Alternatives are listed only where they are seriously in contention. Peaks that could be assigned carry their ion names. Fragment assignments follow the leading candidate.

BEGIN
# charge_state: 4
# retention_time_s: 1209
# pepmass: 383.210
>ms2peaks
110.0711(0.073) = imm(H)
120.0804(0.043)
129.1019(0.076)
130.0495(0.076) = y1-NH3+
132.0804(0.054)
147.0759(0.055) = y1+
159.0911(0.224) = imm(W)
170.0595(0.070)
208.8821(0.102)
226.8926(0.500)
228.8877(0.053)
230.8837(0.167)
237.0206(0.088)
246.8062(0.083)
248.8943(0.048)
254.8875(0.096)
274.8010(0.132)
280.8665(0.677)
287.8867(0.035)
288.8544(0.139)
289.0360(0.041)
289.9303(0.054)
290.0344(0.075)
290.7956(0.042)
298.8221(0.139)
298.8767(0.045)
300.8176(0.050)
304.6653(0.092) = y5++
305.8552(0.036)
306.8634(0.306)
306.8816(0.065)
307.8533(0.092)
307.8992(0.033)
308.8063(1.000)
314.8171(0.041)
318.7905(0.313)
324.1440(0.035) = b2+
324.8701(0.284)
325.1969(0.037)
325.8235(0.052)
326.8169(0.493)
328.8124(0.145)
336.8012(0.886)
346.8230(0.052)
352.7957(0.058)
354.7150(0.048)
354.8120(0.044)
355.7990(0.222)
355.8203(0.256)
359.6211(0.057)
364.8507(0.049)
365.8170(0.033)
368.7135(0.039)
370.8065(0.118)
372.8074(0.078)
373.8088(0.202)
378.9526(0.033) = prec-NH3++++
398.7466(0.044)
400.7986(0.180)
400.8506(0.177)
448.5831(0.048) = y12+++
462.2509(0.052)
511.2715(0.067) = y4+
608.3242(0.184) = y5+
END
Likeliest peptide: WHKRGGSLPARHQ, probability 90%
Modifications: none
Molecular formula: C67H104N26O16
Monoisotopic mass: 1528.8124 Da
Explained intensity: 10%
Cleavages seen: 5 of 12
Protein: Basement membrane-specific heparan sulfate proteoglycan core protein (HSPG2, P98160)
Species: Homo sapiens
Neutral mass: 1528.811 Da
Order taken from the database: K3-L8, A10-H12

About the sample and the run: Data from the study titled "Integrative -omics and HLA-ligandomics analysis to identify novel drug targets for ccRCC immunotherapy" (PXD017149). The sample originates from Homo sapiens. Recorded for this sample: material: tumor tissue; clinical group: clear cell renal cell carcinoma; extract: HLA class II peptides (Tü39 and L243 immunoprecipitation). Measurement was carried out with no protease digestion. The spectra come from LTQ Orbitrap, and fragmentation was by HCD.